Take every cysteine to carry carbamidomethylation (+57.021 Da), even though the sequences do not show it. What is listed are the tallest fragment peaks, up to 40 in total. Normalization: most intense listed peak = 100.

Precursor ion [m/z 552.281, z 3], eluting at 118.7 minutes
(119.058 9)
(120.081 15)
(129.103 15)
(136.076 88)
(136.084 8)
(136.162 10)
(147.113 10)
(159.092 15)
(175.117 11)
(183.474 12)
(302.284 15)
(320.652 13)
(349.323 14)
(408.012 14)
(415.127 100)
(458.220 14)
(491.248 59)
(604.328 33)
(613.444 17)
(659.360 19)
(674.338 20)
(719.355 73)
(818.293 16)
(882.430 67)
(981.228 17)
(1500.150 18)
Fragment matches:
| m/z | ion |
|---|---|
| 129.103 | y1-H2O+ |
| 136.076 | immonium Y |
| 147.113 | y1+ |
| 491.248 | y4+ |
| 604.328 | y5+ |
| 674.338 | b7+ |
| 719.355 | y6+ |
| 882.430 | y7+ |
Putative peptide: GAMGIMLVYDITNEK, probability 0.90
Formula: C72H119N17O23S2; Intensity explained: 52%; Backbone bonds with an ion: 6 of 14; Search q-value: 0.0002; Observed mass: 1653.821 Da

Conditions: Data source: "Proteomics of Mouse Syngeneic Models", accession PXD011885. The sample derives from Mus musculus. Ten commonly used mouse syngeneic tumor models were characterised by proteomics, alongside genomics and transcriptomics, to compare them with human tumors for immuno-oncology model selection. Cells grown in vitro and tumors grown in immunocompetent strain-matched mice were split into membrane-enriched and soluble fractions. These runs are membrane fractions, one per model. The protease used was trypsin. Mass spectrometer: Q Exactive. Fragmentation method: HCD.